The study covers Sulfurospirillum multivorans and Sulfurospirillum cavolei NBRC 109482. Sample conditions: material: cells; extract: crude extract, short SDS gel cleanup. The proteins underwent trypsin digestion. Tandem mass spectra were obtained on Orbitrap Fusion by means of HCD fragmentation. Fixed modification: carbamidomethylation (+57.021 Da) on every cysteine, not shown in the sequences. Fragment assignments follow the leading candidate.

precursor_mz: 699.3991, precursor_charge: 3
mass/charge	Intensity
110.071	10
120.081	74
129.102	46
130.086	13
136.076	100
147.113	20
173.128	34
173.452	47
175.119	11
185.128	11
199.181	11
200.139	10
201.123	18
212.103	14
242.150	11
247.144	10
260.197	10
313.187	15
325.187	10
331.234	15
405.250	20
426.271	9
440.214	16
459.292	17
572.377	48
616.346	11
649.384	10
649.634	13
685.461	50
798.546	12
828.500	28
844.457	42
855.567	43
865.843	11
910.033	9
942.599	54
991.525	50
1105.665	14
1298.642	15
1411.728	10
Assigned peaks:
m/z 147.113: y1 +K
m/z 260.197: y2 +L
m/z 331.234: y3 +A
m/z 459.292: y4 +Q
m/z 572.377: y5 +L
m/z 685.461: y6 +I
m/z 798.546: y7 +L
m/z 855.567: y8 +G
m/z 942.599: y9 +S
m/z 1105.665: y10 +Y
m/z 405.250: b3 +KLY
m/z 616.346: b5 +PN
m/z 844.457: b7 +ID
m/z 991.525: b8 +F
m/z 1298.642: b11 +YSG
m/z 1411.728: b12 +L
m/z 129.102: y1-H2O
m/z 130.086: y1-NH3
m/z 185.128: int(AL)
m/z 212.103: int(PN)
m/z 242.150: int(LQ)
m/z 313.187: int(LQA)
m/z 325.187: int(PNI)
m/z 426.271: int(ILQA)
m/z 440.214: int(PNID)
m/z 120.081: imm. F
m/z 136.076: imm. Y
Call: KLYPNIDFYSGLILQALK
Probability: 0.99
Monoisotopic mass: 2095.1718 Da | Precursor error: +1.8 ppm | Explained intensity: 77% | From protein: Citrate synthase (cisY, A0AA86DZI5) | Residues the ladder does not order: K1-Y3, P4-N5, I6-D7